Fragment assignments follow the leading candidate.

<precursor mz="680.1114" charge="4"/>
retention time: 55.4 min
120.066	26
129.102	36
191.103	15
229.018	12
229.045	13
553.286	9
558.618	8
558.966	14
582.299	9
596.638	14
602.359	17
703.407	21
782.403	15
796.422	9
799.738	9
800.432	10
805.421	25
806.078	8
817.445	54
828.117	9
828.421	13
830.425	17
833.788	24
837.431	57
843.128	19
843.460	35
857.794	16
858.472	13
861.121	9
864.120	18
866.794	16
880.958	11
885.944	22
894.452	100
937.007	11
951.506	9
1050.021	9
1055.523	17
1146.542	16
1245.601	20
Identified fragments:
120.066 y1
191.103 y2
602.359 y6
703.407 y7
817.445 y8
837.431 b15^2
558.618 b15^3
894.452 b16^2
596.638 b16^3
805.421 b22^3
866.794 b24^3
800.432 y8-17
796.422 b7-18
828.421 b15-18^2
885.944 b16-17^2
1050.021 b19-17^2
Top candidate: KC[Carbamidomethyl]QRAGITVRMVTGDNINTARAIAT
Certainty: good
Chemical formula: C111H197N39O36S2
Precursor error: -2.2 ppm
Intensity explained: 53%
Bond coverage: 8 of 24
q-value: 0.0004
Source protein: Plasma membrane calcium-transporting ATPase 1 (ATP2B1, P20020)
Protein positions: 696-720
Organism: Homo sapiens
Observed mass: 2716.416 Da
Order not fixed by the main ion series: K1-D15, A20-A22

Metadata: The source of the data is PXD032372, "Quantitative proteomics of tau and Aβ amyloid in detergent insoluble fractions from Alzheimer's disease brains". Material from Homo sapiens was analysed. Experimental condition: material: frontal cortex; clinical group: Alzheimer's disease. Proteins were cut into peptides with Lys-N. Tandem mass spectra were obtained on Orbitrap Eclipse by means of HCD fragmentation.